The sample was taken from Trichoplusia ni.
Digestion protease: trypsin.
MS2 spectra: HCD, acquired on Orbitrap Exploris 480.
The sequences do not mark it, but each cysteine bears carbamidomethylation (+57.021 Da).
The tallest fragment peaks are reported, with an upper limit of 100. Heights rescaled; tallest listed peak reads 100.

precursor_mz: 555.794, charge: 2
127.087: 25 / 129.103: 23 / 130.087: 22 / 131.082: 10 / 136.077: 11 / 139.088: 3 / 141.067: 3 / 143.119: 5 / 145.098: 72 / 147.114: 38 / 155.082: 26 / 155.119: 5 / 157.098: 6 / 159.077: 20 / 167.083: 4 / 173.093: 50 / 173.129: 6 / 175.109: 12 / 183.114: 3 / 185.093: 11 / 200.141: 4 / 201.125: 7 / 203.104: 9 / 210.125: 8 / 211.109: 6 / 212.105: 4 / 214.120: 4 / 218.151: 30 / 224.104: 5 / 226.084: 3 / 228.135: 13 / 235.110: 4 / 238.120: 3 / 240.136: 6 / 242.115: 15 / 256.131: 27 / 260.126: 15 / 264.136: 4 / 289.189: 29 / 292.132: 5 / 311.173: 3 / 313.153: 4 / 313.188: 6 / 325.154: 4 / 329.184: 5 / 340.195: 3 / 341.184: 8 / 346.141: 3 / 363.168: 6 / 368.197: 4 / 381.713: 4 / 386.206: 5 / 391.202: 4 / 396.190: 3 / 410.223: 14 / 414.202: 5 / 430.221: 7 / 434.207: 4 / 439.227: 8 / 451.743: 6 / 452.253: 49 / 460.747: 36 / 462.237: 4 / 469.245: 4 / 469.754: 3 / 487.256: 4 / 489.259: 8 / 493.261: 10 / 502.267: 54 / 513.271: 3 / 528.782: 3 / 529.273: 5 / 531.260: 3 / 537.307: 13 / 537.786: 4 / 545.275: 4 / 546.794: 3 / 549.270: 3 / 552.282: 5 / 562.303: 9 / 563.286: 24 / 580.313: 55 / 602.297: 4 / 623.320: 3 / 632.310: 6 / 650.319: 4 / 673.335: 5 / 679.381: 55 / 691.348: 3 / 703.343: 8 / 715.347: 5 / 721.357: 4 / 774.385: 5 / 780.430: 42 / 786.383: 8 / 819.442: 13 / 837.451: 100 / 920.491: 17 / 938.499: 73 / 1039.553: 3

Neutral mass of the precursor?
Multiplying (m/z − 1.00728) by 2 gives a neutral mass of 1109.573 Da.

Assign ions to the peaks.
147.114 is y1; 218.151 is y2; 289.189 is y3; 452.253 is y4; 580.313 is y5; 679.381 is y6; 340.195 is y6²⁺; 780.430 is y7; 837.451 is y8; 938.499 is y9; 469.754 is y9²⁺; 1039.553 is y10; 173.093 is b2; 129.103 is y1-H2O; 130.087 is y1-NH3; 200.141 is y2-H2O; 201.125 is y2-NH3; 563.286 is y5-NH3; 381.713 is y7-H2O²⁺; 819.442 is y8-H2O; 410.223 is y8-H2O²⁺; 920.491 is y9-H2O; 460.747 is y9-H2O²⁺; 155.082 is b2-H2O; 256.131 is b3-H2O; 313.153 is b4-H2O; 414.202 is b5-H2O; 513.271 is b6-H2O; 145.098 is a2; 546.794 is precursor-H2O²⁺; 131.082 is int TG-CO; 141.067 is int TG-H2O; 159.077 is int TG; 175.109 is int TT-CO; 185.093 is int TT-H2O; 203.104 is int TT; 228.135 is int VQ; 235.110 is int YA; 242.115 is int TTG-H2O; 260.126 is int TTG; 264.136 is int QY-CO; 292.132 is int QY; 311.173 is int TVQ-H2O; 329.184 is int TVQ; 363.168 is int QYA; 386.206 is int GTVQ; 391.202 is int VQY; 434.207 is int QYAA; 462.237 is int VQYA; 136.077 is imm(Y)

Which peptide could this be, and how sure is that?
ATTGTVQYAAK
Match confidence: confident, 99%

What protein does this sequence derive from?
Paired amphipathic helix protein Sin3b (LOC113504319, A0A7E5WQC9), residues 74 to 84.

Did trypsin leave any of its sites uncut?
There are none.